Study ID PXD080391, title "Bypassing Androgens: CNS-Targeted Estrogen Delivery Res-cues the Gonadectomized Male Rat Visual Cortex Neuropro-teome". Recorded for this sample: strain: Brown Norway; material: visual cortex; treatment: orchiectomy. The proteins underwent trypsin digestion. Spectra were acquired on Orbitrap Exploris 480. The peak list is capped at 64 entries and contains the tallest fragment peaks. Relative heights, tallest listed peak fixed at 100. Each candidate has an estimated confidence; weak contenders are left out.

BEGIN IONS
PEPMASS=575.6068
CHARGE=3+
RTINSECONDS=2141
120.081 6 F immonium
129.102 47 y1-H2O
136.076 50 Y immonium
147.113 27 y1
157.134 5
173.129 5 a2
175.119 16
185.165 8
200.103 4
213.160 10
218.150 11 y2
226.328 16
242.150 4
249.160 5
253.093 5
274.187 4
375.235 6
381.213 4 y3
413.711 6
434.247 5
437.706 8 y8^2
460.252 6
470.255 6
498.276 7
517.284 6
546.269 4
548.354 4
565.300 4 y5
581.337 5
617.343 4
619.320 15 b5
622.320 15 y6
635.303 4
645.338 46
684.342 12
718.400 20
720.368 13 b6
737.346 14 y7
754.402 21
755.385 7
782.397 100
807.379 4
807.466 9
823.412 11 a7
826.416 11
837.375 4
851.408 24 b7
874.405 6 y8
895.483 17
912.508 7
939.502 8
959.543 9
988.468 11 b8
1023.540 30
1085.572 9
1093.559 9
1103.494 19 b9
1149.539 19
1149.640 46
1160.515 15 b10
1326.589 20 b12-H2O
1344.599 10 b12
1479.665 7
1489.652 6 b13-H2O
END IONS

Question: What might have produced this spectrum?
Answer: ISRFDTMHDGPSYAK
Conf.: very high

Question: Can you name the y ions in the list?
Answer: y1, y2, y3, y5, y6, y7 and y8.